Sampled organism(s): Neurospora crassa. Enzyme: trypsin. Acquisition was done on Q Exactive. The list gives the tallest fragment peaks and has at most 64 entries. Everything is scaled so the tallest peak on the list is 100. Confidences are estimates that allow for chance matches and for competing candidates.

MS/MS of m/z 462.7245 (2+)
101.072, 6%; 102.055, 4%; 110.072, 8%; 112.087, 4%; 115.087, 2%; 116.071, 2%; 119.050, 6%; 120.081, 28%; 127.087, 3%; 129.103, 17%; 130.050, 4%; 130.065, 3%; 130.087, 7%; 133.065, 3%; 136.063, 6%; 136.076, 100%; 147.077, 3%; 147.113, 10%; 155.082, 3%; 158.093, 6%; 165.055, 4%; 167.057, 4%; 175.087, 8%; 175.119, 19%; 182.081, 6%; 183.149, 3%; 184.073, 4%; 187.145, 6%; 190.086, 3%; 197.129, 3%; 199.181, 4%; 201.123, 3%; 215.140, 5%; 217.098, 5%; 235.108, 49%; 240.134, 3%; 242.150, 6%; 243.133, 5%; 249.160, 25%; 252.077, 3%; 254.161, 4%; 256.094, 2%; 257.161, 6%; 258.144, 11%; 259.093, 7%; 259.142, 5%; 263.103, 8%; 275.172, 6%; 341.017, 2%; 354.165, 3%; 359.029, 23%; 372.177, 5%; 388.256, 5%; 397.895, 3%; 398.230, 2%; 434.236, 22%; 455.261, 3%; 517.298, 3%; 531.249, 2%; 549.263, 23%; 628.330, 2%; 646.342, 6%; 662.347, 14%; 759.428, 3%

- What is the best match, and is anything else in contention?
  DFIDSATR
P(correct): 0.99
Close rivals: none close

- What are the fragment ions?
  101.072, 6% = n/a; 102.055, 4% = n/a; 110.072, 8% = n/a; 112.087, 4% = imm R-17; 115.087, 2% = n/a; 116.071, 2% = n/a; 119.050, 6% = n/a; 120.081, 28% = imm F; 127.087, 3% = n/a; 129.103, 17% = n/a; 130.050, 4% = n/a; 130.065, 3% = n/a; 130.087, 7% = n/a; 133.065, 3% = n/a; 136.063, 6% = n/a; 136.076, 100% = n/a; 147.077, 3% = n/a; 147.113, 10% = n/a; 155.082, 3% = n/a; 158.093, 6% = y(1)-17; 165.055, 4% = n/a; 167.057, 4% = n/a; 175.087, 8% = n/a; 175.119, 19% = y(1); 182.081, 6% = n/a; 183.149, 3% = n/a; 184.073, 4% = n/a; 187.145, 6% = n/a; 190.086, 3% = n/a; 197.129, 3% = n/a; 199.181, 4% = n/a; 201.123, 3% = n/a; 215.140, 5% = n/a; 217.098, 5% = n/a; 235.108, 49% = a(2); 240.134, 3% = n/a; 242.150, 6% = n/a; 243.133, 5% = n/a; 249.160, 25% = n/a; 252.077, 3% = n/a; 254.161, 4% = n/a; 256.094, 2% = n/a; 257.161, 6% = n/a; 258.144, 11% = n/a; 259.093, 7% = n/a; 259.142, 5% = y(2)-17; 263.103, 8% = b(2); 275.172, 6% = n/a; 341.017, 2% = n/a; 354.165, 3% = n/a; 359.029, 23% = n/a; 372.177, 5% = n/a; 388.256, 5% = n/a; 397.895, 3% = n/a; 398.230, 2% = n/a; 434.236, 22% = y(4); 455.261, 3% = n/a; 517.298, 3% = n/a; 531.249, 2% = y(5)-18; 549.263, 23% = y(5); 628.330, 2% = n/a; 646.342, 6% = n/a; 662.347, 14% = y(6); 759.428, 3% = n/a